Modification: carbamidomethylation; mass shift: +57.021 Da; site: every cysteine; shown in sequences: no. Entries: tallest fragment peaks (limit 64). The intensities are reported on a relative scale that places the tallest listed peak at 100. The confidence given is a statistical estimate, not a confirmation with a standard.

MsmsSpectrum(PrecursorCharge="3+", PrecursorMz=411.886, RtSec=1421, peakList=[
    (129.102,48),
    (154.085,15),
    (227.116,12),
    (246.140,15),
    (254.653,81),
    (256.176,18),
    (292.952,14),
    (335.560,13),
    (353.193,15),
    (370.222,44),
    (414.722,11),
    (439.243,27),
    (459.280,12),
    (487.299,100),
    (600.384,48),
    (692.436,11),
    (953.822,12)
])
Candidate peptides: {"RVNS(ph)PLSRPK": "99%"}
Calculated mass: 1232.6391 Da | Intensity explained: 61% | Bond coverage: 4 of 9 | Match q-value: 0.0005 | Source protein: Chromodomain Y-like protein 2 (Cdyl2, Q9D5D8) | Protein positions: 108-117 | Precursor neutral mass: 1232.636 Da
Peaks accounted for: 487.299 (y4), 600.384 (y5), 129.102 (y1-18), 370.222 (b3), 439.243 (b4-98), 256.176 (b2), 353.193 (b3-17)

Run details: The analysed material came from Mus musculus. The study tests whether the sulforaphane complex SFX-01 inhibits hyperactive Shp2 in a Ptpn11 D61G mouse model of Noonan syndrome. For phosphoproteomics, CD11b+ myeloid bone marrow cells from wild-type or Ptpn11 D61G heterozygous mice were treated with PBS or 10 µM SFX-01 for 2 h, and their phosphopeptides were profiled. The sample: material: CD11b+ myeloid bone marrow cells; genotype: Ptpn11 D61G heterozygous; time: 2 h; medium: serum-free medium; extract: TiO2-enriched phosphopeptides. Digestion was done with trypsin. Mass spectrometer used: Q Exactive.